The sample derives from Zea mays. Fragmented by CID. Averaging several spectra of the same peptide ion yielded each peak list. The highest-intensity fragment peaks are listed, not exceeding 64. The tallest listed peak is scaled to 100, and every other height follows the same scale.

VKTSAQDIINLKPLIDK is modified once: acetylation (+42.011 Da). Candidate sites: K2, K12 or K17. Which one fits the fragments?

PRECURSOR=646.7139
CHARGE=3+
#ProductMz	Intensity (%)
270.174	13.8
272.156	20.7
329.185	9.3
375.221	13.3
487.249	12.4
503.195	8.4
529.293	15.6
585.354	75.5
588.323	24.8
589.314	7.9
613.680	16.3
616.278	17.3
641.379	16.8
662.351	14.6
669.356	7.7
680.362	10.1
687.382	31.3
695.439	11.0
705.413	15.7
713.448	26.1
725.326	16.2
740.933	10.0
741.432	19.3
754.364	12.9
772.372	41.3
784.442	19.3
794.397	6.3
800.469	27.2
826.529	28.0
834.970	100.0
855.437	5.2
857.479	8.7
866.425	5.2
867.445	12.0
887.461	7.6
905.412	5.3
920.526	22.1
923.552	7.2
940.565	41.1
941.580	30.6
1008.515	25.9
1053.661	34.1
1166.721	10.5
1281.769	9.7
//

Take b7 at 772.372, y15++ at 834.970 and y8 at 940.565: this evidence fits K2 and not K12. Looking at y5 at 585.354, b7 at 772.372 and y15++ at 834.970, the match is with K2, not with K17. The site is K2, and the peptide is written VK(ac)TSAQDIINLKPLIDK.

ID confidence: 90%
Other contenders: (ac)-VKTSAQDIINLKPLIDK (confidence 5%)
Matched peaks under the best match:
- 270.174: b2
- 272.156: int. K(ac)T
- 329.185: b6++
- 375.221: y3
- 529.293: b5
- 585.354: y5
- 613.680: y16+++
- 641.379: y11++
- 695.439: y6-H2O
- 705.413: y12++
- 713.448: y6
- 740.933: y13++
- 754.364: b7-H2O
- 772.372: b7
- 784.442: y14++
- 826.529: y7
- 834.970: y15++
- 867.445: b8-H2O
- 923.552: y8-NH3
- 940.565: y8
- 941.580: y8 iso1
- 1053.661: y9
- 1166.721: y10
- 1281.769: y11